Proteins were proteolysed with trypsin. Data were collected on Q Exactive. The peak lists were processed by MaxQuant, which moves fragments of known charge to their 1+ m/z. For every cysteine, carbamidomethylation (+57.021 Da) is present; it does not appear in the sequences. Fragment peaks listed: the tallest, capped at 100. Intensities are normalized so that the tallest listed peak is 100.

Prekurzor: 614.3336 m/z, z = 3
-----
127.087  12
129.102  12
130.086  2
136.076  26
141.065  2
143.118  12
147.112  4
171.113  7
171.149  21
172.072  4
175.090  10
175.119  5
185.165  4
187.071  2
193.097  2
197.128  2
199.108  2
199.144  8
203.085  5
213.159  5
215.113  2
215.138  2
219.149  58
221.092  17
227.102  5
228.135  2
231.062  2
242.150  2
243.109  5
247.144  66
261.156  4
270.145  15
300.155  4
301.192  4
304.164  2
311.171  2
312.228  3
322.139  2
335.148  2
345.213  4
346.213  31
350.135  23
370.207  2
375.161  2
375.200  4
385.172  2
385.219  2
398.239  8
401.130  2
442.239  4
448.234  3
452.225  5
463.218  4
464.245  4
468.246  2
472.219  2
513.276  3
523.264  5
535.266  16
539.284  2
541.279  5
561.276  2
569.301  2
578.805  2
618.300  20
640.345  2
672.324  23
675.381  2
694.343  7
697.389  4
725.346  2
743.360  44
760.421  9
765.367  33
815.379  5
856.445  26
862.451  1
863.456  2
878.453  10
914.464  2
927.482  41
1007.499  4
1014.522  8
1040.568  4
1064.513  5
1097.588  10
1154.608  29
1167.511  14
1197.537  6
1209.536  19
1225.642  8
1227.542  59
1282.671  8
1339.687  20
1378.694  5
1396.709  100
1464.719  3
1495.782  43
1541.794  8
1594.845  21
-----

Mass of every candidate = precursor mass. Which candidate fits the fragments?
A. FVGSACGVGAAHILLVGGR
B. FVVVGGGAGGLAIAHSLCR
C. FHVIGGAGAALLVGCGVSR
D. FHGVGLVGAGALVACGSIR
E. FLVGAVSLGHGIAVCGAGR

B

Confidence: 99%
Peak assignments: 1396.71 = y15, 247.14 = b2, 219.15 = a2, 743.36 = y6, 1495.78 = y16, 927.48 = y8, 346.21 = b3, 1154.61 = y11, 856.45 = y7, 672.32 = y5, 1594.85 = y17, 171.15 = internal-VV-CO, 1339.69 = y14, 535.27 = y4, 143.12 = internal-GL-CO, 1097.59 = y10, 199.14 = internal-VV, 1282.67 = y13, 1225.64 = y12, 171.11 = internal-GL, 1378.69 = y15-H2O, 175.12 = y1, 243.11 = internal-GGGA, 1040.57 = y9, 172.07 = internal-GGG, 464.25 = y8++, 697.39 = b16++, 448.23 = y3, 228.14 = internal-GGL, 335.15 = y2, 569.30 = y11-NH3++, 725.35 = y6-H2O, 242.15 = internal-GLA